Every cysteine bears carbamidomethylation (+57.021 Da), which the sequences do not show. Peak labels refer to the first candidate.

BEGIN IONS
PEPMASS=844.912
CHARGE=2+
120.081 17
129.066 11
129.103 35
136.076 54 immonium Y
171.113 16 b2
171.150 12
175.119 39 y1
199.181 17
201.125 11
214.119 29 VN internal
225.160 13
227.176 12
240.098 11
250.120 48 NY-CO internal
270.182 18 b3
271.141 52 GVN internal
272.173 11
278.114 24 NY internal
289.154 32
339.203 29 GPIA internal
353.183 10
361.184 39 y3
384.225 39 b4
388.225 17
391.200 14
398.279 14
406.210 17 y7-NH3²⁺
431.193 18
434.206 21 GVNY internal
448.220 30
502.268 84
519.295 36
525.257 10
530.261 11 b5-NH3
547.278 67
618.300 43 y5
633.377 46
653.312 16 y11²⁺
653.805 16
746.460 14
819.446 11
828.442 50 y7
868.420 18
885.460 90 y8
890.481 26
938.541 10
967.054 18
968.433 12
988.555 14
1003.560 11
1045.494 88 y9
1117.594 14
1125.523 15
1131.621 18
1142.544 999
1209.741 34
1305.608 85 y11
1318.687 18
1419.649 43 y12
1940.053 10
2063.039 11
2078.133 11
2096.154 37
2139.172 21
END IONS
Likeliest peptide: LGVNYPCGPIAWGER
Assignment confidence: near certain
Competing matches: none in contention
Modified residues: only the fixed ones | Chemical formula: C76H113N21O21S | Matched intensity: 31% | Bond coverage: 9 of 14 | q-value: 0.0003 | Neutral mass: 1687.809 Da

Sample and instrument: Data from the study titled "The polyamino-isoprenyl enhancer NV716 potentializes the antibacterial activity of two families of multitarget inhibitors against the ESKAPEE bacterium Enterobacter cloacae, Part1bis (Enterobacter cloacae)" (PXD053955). Species of origin: Enterobacter cloacae. Proteolysis: trypsin. Data were collected on Q Exactive Plus. Fragments with a clear isotope pattern were recalculated as singly charged ions.